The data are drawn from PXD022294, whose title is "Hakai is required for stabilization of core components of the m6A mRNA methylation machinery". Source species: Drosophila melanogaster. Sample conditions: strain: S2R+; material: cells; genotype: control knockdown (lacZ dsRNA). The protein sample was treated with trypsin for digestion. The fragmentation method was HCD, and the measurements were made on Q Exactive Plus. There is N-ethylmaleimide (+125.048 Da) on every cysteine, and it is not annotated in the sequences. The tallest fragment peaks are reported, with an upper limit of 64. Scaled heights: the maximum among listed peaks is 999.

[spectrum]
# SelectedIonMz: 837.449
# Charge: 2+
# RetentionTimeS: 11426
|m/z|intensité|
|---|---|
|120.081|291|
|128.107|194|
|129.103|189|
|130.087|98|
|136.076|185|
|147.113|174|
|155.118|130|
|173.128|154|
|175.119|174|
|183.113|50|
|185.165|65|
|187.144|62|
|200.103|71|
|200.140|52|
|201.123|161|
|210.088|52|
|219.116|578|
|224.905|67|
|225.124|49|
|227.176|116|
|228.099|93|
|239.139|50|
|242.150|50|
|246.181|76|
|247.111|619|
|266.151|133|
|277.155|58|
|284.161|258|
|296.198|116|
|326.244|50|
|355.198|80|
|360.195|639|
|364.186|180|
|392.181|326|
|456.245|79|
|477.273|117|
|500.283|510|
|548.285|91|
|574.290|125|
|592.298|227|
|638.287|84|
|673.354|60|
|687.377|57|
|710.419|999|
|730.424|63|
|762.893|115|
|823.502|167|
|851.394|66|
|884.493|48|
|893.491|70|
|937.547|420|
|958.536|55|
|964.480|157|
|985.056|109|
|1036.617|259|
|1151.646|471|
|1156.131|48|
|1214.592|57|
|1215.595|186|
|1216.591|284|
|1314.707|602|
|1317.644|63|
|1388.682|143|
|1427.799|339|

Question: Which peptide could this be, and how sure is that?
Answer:
  M[+15.9949]VLYDVNIPIPVER	confident

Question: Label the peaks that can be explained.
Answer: {"136.076": "imm Y", "175.119": "y1", "183.113": "b2-CH4SO", "219.116": "a2", "247.111": "b2", "277.155": "internal LY", "296.198": "b3-CH4SO", "360.195": "b3", "392.181": "internal LYD", "500.283": "y4", "574.290": "b5-CH4SO", "638.287": "b5", "673.354": "b6-CH4SO", "710.419": "y6", "823.502": "y7", "851.394": "b7", "937.547": "y8", "964.480": "b8", "1036.617": "y9", "1151.646": "y10", "1314.707": "y11", "1427.799": "y12"}

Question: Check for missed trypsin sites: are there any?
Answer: Missed sites: 0.

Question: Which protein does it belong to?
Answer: DENN domain-containing protein Crag (Crag, Q9W3D3), residues 335 to 348.

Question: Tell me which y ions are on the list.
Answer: y1, y4, y6, y7, y8, y9, y10, y11 and y12.

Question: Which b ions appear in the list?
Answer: b2, b3, b5, b7 and b8.